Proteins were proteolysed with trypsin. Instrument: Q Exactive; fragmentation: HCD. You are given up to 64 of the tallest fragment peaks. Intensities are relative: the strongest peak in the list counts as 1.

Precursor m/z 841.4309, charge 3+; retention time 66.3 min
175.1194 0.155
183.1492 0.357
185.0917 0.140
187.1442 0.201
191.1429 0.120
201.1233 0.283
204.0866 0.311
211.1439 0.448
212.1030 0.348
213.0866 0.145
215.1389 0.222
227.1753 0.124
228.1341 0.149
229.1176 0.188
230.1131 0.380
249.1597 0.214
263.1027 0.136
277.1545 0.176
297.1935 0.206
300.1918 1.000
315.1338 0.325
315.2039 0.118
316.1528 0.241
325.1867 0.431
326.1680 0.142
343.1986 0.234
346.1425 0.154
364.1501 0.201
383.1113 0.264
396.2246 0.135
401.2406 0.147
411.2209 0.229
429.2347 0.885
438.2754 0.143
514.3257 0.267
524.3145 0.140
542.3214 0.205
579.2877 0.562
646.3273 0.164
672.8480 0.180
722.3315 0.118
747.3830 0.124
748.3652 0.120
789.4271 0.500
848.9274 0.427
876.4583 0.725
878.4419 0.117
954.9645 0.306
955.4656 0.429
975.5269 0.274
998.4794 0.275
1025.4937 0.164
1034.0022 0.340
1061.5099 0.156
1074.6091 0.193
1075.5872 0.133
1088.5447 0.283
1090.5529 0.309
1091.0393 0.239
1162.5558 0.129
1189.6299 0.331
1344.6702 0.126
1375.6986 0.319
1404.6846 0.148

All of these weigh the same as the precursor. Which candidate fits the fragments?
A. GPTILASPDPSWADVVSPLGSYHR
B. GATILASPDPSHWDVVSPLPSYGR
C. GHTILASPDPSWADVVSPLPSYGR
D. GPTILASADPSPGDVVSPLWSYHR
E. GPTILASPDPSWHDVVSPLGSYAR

Answer: B
Count the b and y ions that match: 1 for A, 15 for B, 7 for C, 3 for D and 1 for E.

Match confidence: near certain
Peak labels:
* 175.1194 = y_1
* 212.1030 = b_3-H2O
* 230.1131 = b_3
* 315.2039 = a_4
* 325.1867 = b_4-H2O
* 343.1986 = b_4
* 438.2754 = b_5-H2O
* 579.2877 = y_5
* 722.3315 = internal PSHWDV
* 748.3652 = y_13-NH3++
* 789.4271 = y_7
* 848.9274 = y_15++
* 876.4583 = y_8
* 954.9645 = y_17++
* 955.4656 = y_17++ iso1
* 975.5269 = y_9
* 998.4794 = y_18++
* 1025.4937 = y_19-NH3++
* 1034.0022 = y_19++
* 1074.6091 = y_10
* 1090.5529 = y_20++
* 1189.6299 = y_11
* 1375.6986 = y_12